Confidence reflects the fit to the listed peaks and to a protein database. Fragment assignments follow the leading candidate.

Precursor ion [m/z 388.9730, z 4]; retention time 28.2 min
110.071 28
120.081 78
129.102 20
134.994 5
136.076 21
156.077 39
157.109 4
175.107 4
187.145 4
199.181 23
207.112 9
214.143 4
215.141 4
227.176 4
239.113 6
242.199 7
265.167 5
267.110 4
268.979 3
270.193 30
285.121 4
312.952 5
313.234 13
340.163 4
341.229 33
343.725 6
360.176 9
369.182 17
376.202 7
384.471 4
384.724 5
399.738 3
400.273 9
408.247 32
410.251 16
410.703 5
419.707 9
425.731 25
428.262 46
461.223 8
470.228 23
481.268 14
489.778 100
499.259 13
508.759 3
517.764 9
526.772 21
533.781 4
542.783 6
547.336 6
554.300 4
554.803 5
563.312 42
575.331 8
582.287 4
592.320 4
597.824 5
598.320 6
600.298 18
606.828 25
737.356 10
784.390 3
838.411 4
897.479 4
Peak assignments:
- y8(2+), 489.778
- F immonium, 120.081
- b4, 428.262
- y9(2+), 563.312
- b3, 341.229
- y7(2+), 408.247
- b2, 270.193
- y10(2+), 606.828
- Y immonium, 136.076
- y1-18, 129.102
- b4-18, 410.251
- y8-17(2+), 481.268
- a3, 313.234
- b5, 575.331
- a2, 242.199
- y6(2+), 343.725
- y10-17(2+), 598.320
- a5, 547.336
- y9-17(2+), 554.803
- prec-18(4+) iso1, 384.724
- y10-18(2+), 597.824
- prec-18(4+), 384.471
Best hit: RLASFYERAGRVK - near certain
Protein: V-type proton ATPase catalytic subunit A (ATP6V1A, P38606); Species: Homo sapiens; Observed mass: 1551.863 Da; Order not shown by the fragments: R1-L2, R8-K13

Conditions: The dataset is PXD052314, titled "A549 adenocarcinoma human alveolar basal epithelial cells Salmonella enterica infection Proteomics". Species listed for the study: Escherichia coli and Homo sapiens. Undigested sample; no protease applied. Fragmentation: HCD; instrument: Orbitrap Exploris 480.